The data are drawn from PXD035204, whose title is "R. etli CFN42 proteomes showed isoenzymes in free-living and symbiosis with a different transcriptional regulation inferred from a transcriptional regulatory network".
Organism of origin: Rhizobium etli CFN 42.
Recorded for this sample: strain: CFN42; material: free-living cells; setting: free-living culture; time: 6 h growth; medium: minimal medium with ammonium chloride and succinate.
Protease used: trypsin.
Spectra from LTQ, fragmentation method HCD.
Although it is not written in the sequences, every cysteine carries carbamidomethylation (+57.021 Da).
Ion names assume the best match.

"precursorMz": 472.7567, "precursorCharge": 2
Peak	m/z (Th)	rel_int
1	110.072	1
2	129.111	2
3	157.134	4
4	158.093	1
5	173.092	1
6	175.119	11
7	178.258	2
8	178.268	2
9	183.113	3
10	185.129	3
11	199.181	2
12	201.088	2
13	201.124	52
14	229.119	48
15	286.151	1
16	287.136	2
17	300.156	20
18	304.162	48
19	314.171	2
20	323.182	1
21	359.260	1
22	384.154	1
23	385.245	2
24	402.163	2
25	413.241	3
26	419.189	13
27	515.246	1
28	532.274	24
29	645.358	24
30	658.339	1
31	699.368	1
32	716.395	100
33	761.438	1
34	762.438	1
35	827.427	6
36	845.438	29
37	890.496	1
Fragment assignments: 716.395 [y6], 201.124 [a2], 229.119 [b2], 304.162 [y2], 845.438 [y7], 532.274 [y4], 645.358 [y5], 300.156 [b3], 419.189 [y3], 175.119 [y1], 827.427 [y7-H2O], 157.134 [int(AL-CO)], 413.241 [b4], 185.129 [int(AL)], 201.088 [int(EA)], 402.163 [y3-NH3], 385.245 [a4], 314.171 [int(EAL)], 287.136 [y2-NH3], 323.182 [y5^2], 515.246 [y4-NH3], 699.368 [y6-NH3], 173.092 [int(EA-CO)], 286.151 [y2-H2O], 158.093 [y1-NH3]
Best candidate: VEALIDER
P(correct): 0.99
Calculated monoisotopic mass: 943.4975 Da | Error: +1.5 ppm | Explained intensity: 96% | Bonds covered: 7 of 7 | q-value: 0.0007 | Protein's organism: Rhizobium etli | Order taken from the database: none